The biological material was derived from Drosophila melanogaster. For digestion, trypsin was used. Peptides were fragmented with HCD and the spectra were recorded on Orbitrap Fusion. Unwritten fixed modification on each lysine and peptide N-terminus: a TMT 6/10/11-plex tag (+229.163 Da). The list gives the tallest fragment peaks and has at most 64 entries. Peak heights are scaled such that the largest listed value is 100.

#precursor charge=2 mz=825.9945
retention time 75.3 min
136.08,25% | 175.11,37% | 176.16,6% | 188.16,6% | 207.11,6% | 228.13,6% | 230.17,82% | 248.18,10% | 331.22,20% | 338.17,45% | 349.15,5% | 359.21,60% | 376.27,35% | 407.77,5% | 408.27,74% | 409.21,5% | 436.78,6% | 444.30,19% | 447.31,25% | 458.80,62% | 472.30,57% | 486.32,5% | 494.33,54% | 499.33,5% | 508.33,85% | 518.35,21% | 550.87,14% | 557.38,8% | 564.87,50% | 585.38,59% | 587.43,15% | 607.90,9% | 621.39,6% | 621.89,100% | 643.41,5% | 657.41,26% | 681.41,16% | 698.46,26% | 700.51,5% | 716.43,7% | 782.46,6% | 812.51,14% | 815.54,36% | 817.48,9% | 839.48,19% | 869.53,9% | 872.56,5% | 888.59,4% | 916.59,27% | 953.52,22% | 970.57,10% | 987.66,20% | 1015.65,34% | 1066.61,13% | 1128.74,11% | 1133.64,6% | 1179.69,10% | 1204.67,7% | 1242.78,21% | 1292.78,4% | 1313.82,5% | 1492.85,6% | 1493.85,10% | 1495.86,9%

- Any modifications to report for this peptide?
  The answer is no.

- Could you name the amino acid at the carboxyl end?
  That is lysine (K).

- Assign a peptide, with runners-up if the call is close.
  1) EILLNGTYAAK | confident, 99%

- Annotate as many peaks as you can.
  [(136.08, "immonium Y"), (230.17, "tag ion"), (331.22, "a1"), (359.21, "b1"), (376.27, "y1"), (444.30, "a2"), (447.31, "y2"), (472.30, "b2"), (518.35, "y3"), (557.38, "a3"), (585.38, "b3"), (681.41, "y4"), (698.46, "b4"), (782.46, "y5"), (812.51, "b5"), (817.48, "precursor-NH3^2"), (839.48, "y6"), (869.53, "b6"), (953.52, "y7"), (970.57, "b7"), (1066.61, "y8"), (1133.64, "b8"), (1179.69, "y9"), (1204.67, "b9"), (1292.78, "y10")]

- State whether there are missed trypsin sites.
  No site was missed.